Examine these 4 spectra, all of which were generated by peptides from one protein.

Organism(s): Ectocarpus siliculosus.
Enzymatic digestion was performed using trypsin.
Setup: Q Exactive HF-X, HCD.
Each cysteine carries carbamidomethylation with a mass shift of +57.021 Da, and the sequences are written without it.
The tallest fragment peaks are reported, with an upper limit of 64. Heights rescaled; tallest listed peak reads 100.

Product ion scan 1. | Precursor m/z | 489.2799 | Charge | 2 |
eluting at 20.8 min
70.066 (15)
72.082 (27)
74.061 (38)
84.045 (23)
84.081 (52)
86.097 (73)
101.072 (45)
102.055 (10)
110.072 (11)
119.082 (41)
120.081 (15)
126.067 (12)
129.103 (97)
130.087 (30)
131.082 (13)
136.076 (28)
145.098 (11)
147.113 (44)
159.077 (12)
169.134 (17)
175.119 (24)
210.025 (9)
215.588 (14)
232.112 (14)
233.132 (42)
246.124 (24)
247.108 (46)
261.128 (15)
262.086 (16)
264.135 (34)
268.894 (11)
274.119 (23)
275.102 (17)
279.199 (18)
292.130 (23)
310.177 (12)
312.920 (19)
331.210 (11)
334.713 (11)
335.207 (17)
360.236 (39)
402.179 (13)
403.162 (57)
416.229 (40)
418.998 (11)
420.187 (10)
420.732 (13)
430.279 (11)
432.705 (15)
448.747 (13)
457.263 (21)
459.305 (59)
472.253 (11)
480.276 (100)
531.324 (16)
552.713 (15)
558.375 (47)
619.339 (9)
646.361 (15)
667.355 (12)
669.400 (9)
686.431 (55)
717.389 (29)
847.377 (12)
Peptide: QYQVVGRK, secure, 99%
Interpreted peaks: 147.11 y1, 360.24 y3, 459.31 y4, 558.38 y5, 686.43 y6, 292.13 b2, 420.19 b3, 416.23 b7²⁺, 129.10 y1-H2O, 130.09 y1-NH3, 669.40 y6-NH3, 335.21 y6-NH3²⁺, 274.12 b2-H2O, 275.10 b2-NH3, 402.18 b3-H2O, 403.16 b3-NH3, 101.07 a1, 264.14 a2, 480.28 precursor-H2O²⁺, 72.08 V immonium, 84.05 Q-NH3 immonium, 84.08 K-NH3 immonium, 136.08 Y immonium

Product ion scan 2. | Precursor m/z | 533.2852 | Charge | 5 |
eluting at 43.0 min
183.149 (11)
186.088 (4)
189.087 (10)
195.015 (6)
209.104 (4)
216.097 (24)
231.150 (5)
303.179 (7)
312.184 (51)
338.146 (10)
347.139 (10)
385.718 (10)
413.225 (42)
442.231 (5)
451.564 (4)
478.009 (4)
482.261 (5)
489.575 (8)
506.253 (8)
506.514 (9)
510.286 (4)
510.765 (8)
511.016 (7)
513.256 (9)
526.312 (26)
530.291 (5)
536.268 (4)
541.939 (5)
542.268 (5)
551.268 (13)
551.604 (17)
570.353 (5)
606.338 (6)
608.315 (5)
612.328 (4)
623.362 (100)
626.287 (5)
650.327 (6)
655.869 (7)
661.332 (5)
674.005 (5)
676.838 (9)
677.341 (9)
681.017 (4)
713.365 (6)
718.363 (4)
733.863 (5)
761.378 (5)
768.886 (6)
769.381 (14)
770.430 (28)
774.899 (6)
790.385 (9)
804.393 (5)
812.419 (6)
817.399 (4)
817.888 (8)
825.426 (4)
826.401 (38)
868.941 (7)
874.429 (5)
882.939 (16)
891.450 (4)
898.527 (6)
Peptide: DTKRPDVQQFHNANIKFPLTHR, secure, 99%
Interpreted peaks: 312.18 y2, 413.23 y3, 526.31 y4, 623.36 y5, 770.43 y6, 385.72 y6²⁺, 898.53 y7, 655.87 y11²⁺, 713.37 b6, 812.42 b7, 608.32 b10²⁺, 676.84 b11²⁺, 451.56 b11³⁺, 733.86 b12²⁺, 489.58 b12³⁺, 769.38 b13²⁺, 513.26 b13³⁺, 826.40 b14²⁺, 551.27 b14³⁺, 882.94 b15²⁺, 606.34 y5-NH3, 303.18 y5-H2O²⁺, 817.40 b14-H2O²⁺, 817.89 b14-NH3²⁺, 874.43 b15-NH3²⁺, 189.09 a2, 186.09 internal NA, 551.60 b14³⁺+i, 677.34 b11²⁺+i

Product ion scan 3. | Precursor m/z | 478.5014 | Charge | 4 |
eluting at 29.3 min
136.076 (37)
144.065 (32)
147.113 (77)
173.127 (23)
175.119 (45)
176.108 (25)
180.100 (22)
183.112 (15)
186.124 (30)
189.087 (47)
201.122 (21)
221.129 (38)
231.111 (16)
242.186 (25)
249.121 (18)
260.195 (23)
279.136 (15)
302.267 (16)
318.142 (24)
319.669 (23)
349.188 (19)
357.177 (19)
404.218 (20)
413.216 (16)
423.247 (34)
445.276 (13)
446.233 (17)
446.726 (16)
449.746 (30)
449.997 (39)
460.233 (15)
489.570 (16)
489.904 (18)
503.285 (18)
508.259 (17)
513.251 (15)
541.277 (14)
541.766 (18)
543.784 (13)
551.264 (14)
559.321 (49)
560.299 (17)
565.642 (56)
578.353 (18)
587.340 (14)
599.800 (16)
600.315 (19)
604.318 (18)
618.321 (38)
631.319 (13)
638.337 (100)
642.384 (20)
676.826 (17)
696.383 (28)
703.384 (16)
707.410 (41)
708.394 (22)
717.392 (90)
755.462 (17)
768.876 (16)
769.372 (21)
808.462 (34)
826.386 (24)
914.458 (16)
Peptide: DTKRPDVQQFHNANIK, secure, 99%
Interpreted peaks: 147.11 y1, 260.20 y2, 445.28 y4, 559.32 y5, 696.38 y6, 565.64 y14³⁺, 357.18 b6²⁺, 676.83 b11²⁺, 489.57 b12³⁺, 769.37 b13²⁺, 513.25 b13³⁺, 826.39 b14²⁺, 551.26 b14³⁺, 242.19 y2-H2O, 541.77 y9-NH3²⁺, 599.80 b10-NH3²⁺, 189.09 a2, 489.90 b12³⁺+i

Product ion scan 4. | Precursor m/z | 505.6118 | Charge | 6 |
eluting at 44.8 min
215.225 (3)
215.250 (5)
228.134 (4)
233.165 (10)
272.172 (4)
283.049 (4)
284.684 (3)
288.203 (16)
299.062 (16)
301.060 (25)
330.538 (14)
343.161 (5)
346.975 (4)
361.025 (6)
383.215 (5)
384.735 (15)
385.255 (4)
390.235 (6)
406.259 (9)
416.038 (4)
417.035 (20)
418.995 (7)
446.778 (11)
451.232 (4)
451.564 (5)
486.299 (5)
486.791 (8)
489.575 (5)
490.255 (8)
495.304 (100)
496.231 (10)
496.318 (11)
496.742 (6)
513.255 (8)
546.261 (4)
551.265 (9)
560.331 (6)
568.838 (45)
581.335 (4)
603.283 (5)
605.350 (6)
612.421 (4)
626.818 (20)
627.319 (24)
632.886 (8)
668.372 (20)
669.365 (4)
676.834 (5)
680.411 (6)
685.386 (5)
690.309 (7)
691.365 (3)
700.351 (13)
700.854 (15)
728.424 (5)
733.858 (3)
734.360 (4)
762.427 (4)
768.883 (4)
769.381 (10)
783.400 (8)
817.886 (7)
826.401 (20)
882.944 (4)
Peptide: DTKRPDVQQFHNANIKFPLTHRLPR, secure, 99%
Interpreted peaks: 272.17 y2, 385.26 y3, 390.24 y6²⁺, 446.78 y7²⁺, 495.30 y8²⁺, 330.54 y8³⁺, 568.84 y9²⁺, 632.89 y10²⁺, 605.35 y15³⁺, 676.83 b11²⁺, 451.56 b11³⁺, 733.86 b12²⁺, 489.58 b12³⁺, 769.38 b13²⁺, 513.26 b13³⁺, 826.40 b14²⁺, 551.27 b14³⁺, 882.94 b15²⁺, 762.43 y6-NH3, 486.30 y8-H2O²⁺, 486.79 y8-NH3²⁺, 560.33 y9-NH3²⁺, 817.89 b14-NH3²⁺, 228.13 internal VQ, 343.16 internal DVQ, 734.36 b12²⁺+i

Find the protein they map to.
Ribosomal protein L18 (Esi_0321_0011, D8LL36).

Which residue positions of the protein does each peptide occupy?
QYQVVGRK (67-74), DTKRPDVQQFHNANIK (194-209), DTKRPDVQQFHNANIKFPLTHR (194-215), DTKRPDVQQFHNANIKFPLTHRLPR (194-218).

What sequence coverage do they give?
14%, that is 33 of 238 residues.